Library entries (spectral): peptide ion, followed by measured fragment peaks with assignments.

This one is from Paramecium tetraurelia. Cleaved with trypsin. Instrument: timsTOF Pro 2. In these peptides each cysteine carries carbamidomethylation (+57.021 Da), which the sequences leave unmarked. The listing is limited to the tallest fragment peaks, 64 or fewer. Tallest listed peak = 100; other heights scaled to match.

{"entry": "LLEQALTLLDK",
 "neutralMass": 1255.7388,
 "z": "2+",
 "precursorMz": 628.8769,
 "mz_values": [88.118,110.442,117.007,120.080,198.120,199.180,201.404,227.174,229.200,236.997,332.883,334.884,352.897,388.839,406.849,472.825,488.308,589.350,663.431,683.860,702.436,773.465,778.771,821.416,899.207,901.516,1030.568],
 "intensity_values": [11,9,11,12,11,100,11,58,11,82,27,15,18,69,20,12,18,15,19,17,25,28,29,31,19,24,41],
 "label": ["","","","","","a2","","b2","","","","","","","","","y4","y5","","","y6","y7","","","","y8","y9"]}
P(correct): 99%

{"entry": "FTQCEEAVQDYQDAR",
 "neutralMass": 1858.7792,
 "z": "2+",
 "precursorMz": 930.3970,
 "mz_values": [139.104,139.209,139.760,205.446,221.128,246.155,446.386,453.741,652.302,767.322,895.384,976.839,994.470,1065.489,1194.525,1242.450,1323.576,1483.604],
 "intensity_values": [13,13,12,16,17,24,19,17,34,31,100,25,24,27,48,28,33,37],
 "label": ["","","","","a2","y2","","","y5","y6","y7","","","y9","y10","","y11","y12"]}
P(correct): 99%